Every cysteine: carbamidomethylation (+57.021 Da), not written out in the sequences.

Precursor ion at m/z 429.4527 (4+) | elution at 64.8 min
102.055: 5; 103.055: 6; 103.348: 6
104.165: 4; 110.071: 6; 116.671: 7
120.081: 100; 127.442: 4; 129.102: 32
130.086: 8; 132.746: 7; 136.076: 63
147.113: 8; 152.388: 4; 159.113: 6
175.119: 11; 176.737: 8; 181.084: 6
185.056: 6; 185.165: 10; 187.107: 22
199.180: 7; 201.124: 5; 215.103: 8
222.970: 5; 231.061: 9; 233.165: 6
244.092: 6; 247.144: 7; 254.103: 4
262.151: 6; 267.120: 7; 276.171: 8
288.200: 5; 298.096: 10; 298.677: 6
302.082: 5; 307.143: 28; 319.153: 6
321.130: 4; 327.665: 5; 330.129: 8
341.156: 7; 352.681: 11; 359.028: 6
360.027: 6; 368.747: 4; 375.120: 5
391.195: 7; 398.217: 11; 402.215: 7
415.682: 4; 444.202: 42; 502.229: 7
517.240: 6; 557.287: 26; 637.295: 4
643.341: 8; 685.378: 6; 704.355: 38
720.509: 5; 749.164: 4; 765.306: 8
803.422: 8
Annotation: 147.113 = y1 +K, 307.143 = y2 +C, 444.202 = y3 +H, 557.287 = y4 +I, 704.355 = y5 +F, 352.681 = y5(2+), 803.422 = y6 +V, 402.215 = y6(2+), 517.240 = y8(2+) +DD, 276.171 = b2 +FK, 129.102 = y1-18, 130.086 = y1-17, 502.229 = b4-17, 187.107 = int. DV-28, 215.103 = int. DV, 231.061 = int. DD, 244.092 = int. EN, 247.144 = int. VF, 298.096 = int. HC, 330.129 = int. DDV, 398.217 = int. FIH, 102.055 = imm E, 110.071 = imm H, 120.081 = imm F, 136.076 = imm Y
Interpretation: FKENYDDVFIHCK
How sure: confident
Monoisotopic mass: 1713.7821 Da; Mass error: -0.2 ppm; Matched intensity: 68%; Cleavages seen: 8 of 12; Species: Stylophora pistillata

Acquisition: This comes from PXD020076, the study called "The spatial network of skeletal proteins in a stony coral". Sample species: Stylophora pistillata. Sample details: material: skeleton (cleaned skeletal powder); treatment: BS3 cross-linking; extract: EDTA-soluble skeletal organic matrix. The proteins were cleaved with trypsin. Instrument for these spectra: Q Exactive HF.